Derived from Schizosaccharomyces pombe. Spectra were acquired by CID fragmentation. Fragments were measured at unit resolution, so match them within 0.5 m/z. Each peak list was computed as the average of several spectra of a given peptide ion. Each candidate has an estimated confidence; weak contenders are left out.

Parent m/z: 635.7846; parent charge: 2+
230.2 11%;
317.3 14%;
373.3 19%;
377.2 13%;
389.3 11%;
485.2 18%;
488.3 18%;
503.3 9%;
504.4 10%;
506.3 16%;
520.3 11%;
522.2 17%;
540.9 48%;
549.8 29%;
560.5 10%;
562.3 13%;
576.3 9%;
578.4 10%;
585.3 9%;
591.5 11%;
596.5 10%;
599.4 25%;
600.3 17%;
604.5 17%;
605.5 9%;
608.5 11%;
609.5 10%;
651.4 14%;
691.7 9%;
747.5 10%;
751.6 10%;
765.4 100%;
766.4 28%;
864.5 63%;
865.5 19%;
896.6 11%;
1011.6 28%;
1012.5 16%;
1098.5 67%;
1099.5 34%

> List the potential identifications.
TASFVNEDEMK (0.99)

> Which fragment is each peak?
- b4-18 or y3-18, 389.3
- b5-18, 488.3
- y4-18, 504.4
- b5 or y8^2, 506.3
- y4, 522.2
- y9-18^2, 540.9
- y9^2, 549.8
- y10^2, 585.3
- y5, 651.4
- y6, 765.4
- y6 M+1, 766.4
- y7, 864.5
- y7 M+1, 865.5
- y8, 1011.6
- y8 M+1, 1012.5
- y9, 1098.5
- y9 M+1, 1099.5

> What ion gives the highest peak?
Ion y6 is the peak at m/z 765.4: the last 6 residues (NEDEMK), charge 1+.

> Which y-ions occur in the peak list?
y4, y5, y6, y7, y8, y9 and y10.

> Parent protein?
Protein PBDC1 homolog (SPBC3E7.07c, O59727), residues 69 to 79.